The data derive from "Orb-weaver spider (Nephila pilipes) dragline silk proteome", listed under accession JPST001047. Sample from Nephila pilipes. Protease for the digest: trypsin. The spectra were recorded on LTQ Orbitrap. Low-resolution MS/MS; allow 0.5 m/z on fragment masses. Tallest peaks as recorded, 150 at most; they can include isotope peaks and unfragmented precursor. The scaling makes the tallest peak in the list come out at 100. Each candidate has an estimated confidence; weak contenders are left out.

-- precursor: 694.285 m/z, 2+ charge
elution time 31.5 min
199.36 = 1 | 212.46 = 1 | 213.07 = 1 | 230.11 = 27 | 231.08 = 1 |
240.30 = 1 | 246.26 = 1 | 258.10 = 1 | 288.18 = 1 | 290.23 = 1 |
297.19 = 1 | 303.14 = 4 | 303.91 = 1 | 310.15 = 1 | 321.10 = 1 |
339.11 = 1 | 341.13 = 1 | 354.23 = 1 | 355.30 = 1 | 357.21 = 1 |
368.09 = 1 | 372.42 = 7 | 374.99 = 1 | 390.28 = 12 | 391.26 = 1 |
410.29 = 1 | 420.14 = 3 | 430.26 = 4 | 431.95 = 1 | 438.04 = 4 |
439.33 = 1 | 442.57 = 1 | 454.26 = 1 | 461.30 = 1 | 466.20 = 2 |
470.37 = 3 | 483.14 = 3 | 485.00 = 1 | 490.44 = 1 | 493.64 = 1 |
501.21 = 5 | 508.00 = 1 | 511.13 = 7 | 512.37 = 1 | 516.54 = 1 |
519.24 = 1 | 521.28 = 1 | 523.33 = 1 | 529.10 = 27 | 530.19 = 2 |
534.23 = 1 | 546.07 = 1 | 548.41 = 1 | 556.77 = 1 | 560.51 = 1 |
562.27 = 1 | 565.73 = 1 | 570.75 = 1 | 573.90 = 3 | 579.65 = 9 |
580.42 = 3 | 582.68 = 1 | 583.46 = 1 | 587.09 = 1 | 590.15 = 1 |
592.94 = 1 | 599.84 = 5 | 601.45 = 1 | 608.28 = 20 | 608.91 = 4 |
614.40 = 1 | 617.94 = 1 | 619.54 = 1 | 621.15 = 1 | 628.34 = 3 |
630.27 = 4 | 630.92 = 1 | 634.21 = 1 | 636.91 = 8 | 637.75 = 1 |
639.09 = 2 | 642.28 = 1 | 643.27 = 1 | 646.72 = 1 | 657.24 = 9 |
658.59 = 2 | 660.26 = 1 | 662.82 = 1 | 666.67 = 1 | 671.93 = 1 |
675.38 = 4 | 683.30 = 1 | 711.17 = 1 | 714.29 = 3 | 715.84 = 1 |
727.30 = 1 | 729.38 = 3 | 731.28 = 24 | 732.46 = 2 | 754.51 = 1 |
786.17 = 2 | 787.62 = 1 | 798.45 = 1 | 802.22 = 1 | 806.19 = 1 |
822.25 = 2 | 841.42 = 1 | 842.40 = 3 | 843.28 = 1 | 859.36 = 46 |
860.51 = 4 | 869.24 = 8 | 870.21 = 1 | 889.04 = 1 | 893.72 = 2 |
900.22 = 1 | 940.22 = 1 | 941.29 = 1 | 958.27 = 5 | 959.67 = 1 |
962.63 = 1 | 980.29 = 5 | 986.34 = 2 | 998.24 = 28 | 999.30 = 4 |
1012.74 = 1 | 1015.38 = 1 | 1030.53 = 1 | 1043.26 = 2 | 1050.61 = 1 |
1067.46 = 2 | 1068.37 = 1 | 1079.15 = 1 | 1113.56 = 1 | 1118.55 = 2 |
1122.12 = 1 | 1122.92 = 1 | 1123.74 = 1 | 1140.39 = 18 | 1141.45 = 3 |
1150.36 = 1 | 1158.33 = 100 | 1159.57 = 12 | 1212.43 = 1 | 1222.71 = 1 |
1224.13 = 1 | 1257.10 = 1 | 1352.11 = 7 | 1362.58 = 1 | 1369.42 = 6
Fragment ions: y_2 230.11, y_3 390.28, y_6 731.28, y_7 859.36, y_8 958.27, y_10 2+ 608.28, y_11 2+ 636.91, b_5 529.10, b_6 657.24, b_8 869.24, b_9 998.24, b_10 1158.33, b_10 2+ 579.65, y_6-NH3 714.29, y_7-NH3 842.40, b_5-H2O 511.13, b_6-H2O 639.09, b_9-H2O 980.29, b_10-H2O 1140.39, y_3 iso1 391.26, b_5 iso1 530.19, y_6 iso1 732.46, y_7-NH3 iso1 843.28, y_7 iso1 860.51, b_8 iso1 870.21, b_9 iso1 999.30
Peptide: N[Deamidated]GPC[Carbamidomethyl]VKPDEC[Carbamidomethyl]PN - 99%
Mods: deamidation on N1, carbamidomethylation on C4 and carbamidomethylation on C10 | Formula: C55H86N16O22S2 | Theoretical neutral mass: 1386.5544 Da | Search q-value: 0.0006 | Species: Nephila pilipes | Observed mass: 1386.555 Da | Residues the ladder does not order: P3-C4, P7-D8, P11-N12